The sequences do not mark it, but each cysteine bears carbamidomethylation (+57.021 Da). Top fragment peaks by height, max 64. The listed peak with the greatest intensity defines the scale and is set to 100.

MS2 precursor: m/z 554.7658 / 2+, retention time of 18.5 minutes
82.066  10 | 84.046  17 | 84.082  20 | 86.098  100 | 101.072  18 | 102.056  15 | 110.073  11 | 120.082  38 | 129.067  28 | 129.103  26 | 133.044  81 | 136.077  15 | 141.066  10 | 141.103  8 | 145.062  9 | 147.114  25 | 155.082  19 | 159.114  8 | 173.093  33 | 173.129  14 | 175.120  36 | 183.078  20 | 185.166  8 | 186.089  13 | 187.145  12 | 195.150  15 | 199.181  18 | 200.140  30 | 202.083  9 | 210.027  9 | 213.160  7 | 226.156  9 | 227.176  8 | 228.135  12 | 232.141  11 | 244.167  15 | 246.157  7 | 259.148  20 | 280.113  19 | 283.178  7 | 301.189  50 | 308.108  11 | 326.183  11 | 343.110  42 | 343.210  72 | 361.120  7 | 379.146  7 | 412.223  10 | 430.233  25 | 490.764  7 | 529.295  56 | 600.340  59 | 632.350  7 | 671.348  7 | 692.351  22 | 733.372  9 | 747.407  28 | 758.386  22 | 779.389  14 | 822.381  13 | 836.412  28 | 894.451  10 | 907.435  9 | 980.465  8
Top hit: AGGSGSYWPAR
Match confidence: very high, 99%
Modified residues: none
Precursor mass error: +6.6 ppm
Matched intensity: 26%
Backbone bonds with an ion: 9 of 10
Stretches of unproven order: A1-G2
Assignments:
- a2, 101.072
- b2, 129.067
- immonium Y, 136.077
- y1, 175.120
- b3, 186.089
- internal-GGS, 202.083
- y2, 246.157
- y3-NH3, 326.183
- y3, 343.210
- y4, 529.295
- y5, 692.351
- y6, 779.389
- y7, 836.412
- y9, 980.465
Looks chimeric with: EACFAVEGPK (2+, m/z 554.26): y1 147.114, y2 244.167, y3 301.189, b3 361.120, y4 430.233, y6 600.340, y7 747.407, y8 907.435

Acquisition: Protease used: trypsin. Spectra were acquired on Q Exactive.